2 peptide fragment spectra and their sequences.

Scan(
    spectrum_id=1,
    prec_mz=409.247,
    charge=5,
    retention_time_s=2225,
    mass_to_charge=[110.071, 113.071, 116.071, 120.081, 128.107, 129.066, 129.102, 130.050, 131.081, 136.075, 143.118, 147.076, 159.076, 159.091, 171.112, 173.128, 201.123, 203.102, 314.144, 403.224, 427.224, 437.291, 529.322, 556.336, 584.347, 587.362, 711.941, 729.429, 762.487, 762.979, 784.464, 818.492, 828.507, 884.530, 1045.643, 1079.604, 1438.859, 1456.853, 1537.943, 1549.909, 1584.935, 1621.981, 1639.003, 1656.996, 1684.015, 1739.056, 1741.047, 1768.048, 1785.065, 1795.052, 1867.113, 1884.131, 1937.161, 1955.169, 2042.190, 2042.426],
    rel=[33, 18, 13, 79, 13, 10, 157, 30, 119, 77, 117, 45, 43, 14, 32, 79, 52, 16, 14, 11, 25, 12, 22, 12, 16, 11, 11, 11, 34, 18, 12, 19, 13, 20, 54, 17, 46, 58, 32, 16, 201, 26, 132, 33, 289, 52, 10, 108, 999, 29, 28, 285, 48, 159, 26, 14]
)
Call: SAVTVKSAIRRLKELKDQ
Assignment confidence: highly likely
Fragment assignments: 129.07 (y1-H2O) | 130.05 (y1-NH3) | 131.08 (a2) | 143.12 (internal AV-CO) | 147.08 (y1) | 159.08 (b2) | 171.11 (internal AV) | 173.13 (internal VT-CO) | 201.12 (internal VT) | 584.35 (y9-H2O^2+) | 784.46 (y13-NH3^2+) | 818.49 (b15-NH3^2+) | 884.53 (y15-NH3^2+) | 1456.85 (y12) | 1584.94 (y13) | 1684.02 (y14) | 1768.05 (y15-NH3) | 1785.07 (y15) | 1867.11 (y16-NH3) | 1884.13 (y16) | 1937.16 (y17-H2O) | 1955.17 (y17) | 2042.19 (parent)

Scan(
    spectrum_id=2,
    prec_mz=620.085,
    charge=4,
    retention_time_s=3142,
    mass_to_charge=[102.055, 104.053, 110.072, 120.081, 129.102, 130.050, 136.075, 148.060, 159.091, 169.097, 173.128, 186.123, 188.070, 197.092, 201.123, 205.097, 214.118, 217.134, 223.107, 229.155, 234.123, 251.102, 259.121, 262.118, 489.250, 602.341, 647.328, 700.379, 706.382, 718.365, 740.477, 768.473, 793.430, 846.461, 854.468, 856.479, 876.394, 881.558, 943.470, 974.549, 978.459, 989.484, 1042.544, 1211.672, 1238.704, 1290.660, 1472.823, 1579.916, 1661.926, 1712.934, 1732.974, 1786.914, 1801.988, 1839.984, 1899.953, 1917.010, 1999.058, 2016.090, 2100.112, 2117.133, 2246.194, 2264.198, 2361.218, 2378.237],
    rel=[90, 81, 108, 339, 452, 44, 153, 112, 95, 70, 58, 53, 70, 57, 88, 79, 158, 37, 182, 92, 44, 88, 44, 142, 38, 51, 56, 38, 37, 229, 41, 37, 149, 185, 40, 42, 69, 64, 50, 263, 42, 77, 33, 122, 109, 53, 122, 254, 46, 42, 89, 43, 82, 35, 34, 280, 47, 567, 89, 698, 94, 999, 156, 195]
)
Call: VNFTVDQIRAIMDKKANIRNM
Assignment confidence: almost certain
Fragment assignments: 104.05 (imm. M) | 120.08 (imm. F) | 173.13 (internal TV-CO) | 186.12 (a2) | 197.09 (b2-NH3) | 201.12 (internal TV) | 214.12 (b2) | 234.12 (internal NF-CO) | 262.12 (internal NF) | 647.33 (y5) | 706.38 (y18^3+) | 718.37 (y6) | 846.46 (y7) | 974.55 (y8) | 1801.99 (y15) | 1917.01 (y16) | 1999.06 (y17-NH3) | 2016.09 (y17) | 2100.11 (y18-NH3) | 2117.13 (y18) | 2246.19 (y19-H2O) | 2264.20 (y19) | 2361.22 (y20-NH3) | 2378.24 (y20)

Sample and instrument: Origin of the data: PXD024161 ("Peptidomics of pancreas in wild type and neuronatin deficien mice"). Organism(s): Mus musculus. The study asks whether loss of the imprinted gene neuronatin (Nnat) changes the processing of insulin and other bioactive peptides in the pancreas. Pancreas peptidomes from wild type littermates and Nnat-deficient mice carrying a paternal null allele were compared. Sample details: material: pancreas; extract: peptides, guanidine HCl extraction and solid phase extraction, reduced and alkylated. A protease was not used on the sample before the peptides were measured. Acquisition instrument: Q Exactive.